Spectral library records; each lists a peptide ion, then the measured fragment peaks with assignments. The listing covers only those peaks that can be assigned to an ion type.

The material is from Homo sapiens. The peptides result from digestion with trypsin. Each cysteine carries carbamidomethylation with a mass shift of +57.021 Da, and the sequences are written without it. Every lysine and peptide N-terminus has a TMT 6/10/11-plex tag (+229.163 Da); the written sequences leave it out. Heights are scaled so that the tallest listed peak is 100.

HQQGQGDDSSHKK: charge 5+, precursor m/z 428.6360
101.072	49	immonium Q
110.072	75	immonium H
184.118	4	b1++
186.087	7	int QG
230.170	100	tag ion
248.148	14	b2++
312.178	3	b3++
332.174	6	b4-NH3++
339.234	25	a1
367.229	79	b1
367.272	27	y2++
376.276	45	y1
467.292	4	a2
479.319	6	y4++
495.285	27	b2
623.346	6	b3
666.369	6	y8++
870.590	15	y3
Posterior probability: 0.99

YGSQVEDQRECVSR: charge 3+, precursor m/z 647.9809
101.071	19	immonium Q
112.087	21	immonium R-NH3
136.076	17	immonium Y
158.091	21	y1-NH3
175.119	81	y1
230.170	92	tag ion
262.150	21	y2
393.234	25	b1
467.731	33	y7++
521.249	20	y4
537.287	23	b3
650.296	61	y5
665.349	100	b4
764.410	21	b5
917.424	18	y7-NH3
1008.480	88	b7
1032.445	19	y8-NH3
Posterior probability: 0.99

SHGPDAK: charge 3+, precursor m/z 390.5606
110.072	27	immonium H
155.081	11	int GP
185.092	6	int PD-CO
213.087	13	int PD
230.170	47	tag ion
270.108	11	int GPD
289.208	13	a1
317.202	41	b1
330.200	5	y4++
362.185	9	b5++
376.276	38	y1
426.266	100	a2
436.252	7	b2-H2O
447.313	70	y2
454.261	67	b2
483.288	5	a3
493.270	3	b3-H2O
511.283	46	b3
544.330	7	y3-H2O
562.340	60	y3
659.393	10	y4
716.413	5	y5
723.358	4	b5
Posterior probability: 0.99

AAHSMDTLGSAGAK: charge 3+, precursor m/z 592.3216
104.053	15	immonium M
110.072	50	immonium H
191.084	14	int SM-CO
198.088	6	int GSA-H2O
216.098	6	int GSA
219.079	13	int SM
230.170	66	tag ion
247.076	6	int MD
301.208	21	b1
334.106	10	int SMD
344.249	12	a2
372.244	71	b2
376.276	77	y1
447.313	31	y2
481.308	39	a3
504.334	100	y3
509.303	89	b3
568.342	18	a4
575.372	37	y4
578.324	41	b4-H2O
596.335	87	b4
662.402	30	y5
701.415	8	y6-H2O
709.365	5	b5-H2O
719.425	73	y6
727.376	15	b5
824.394	10	b6-H2O
832.510	8	y7
842.403	77	b6
925.443	34	b7-H2O
943.452	11	b7
Posterior probability: 0.99